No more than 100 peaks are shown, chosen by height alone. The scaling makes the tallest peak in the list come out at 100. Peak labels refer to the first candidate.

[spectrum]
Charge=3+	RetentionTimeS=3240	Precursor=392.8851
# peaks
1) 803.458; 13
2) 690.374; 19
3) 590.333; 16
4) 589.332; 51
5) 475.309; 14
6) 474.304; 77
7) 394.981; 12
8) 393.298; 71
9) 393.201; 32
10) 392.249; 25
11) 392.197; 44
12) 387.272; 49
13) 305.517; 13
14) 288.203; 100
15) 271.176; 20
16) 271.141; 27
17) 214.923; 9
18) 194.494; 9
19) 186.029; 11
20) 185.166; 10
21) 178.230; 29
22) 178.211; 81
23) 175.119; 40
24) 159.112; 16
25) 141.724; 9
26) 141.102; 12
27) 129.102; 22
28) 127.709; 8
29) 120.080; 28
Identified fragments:
y1	175.119
y2	288.203
y3	387.272
y4	474.304
y5	589.332
y6	690.374
y7	803.458
y2-NH3	271.176
y4 13C	475.309
y5 13C	590.333
Suggested sequence: MK[+114.0429]LTDSVLR
Conf.: very strong
Modifications: a diglycine remnant of ubiquitin on K2; Elemental formula: C49H89N15O16S; Precursor error: +0.2 ppm; Intensity explained: 46%; Backbone bonds with an ion: 7 of 8; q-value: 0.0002; Protein's organism: Homo sapiens; Precursor neutral mass: 1175.633 Da; Residues the ladder does not order: M1-K2

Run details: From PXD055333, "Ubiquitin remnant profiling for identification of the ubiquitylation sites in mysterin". Organism of origin: Homo sapiens. Sample conditions: strain: HEK293T; material: cells; extract: K-ε-GG ubiquitin remnant peptide enrichment. Proteins were digested with trypsin. Peptides were fragmented with HCD and the spectra were recorded on Orbitrap Fusion Lumos.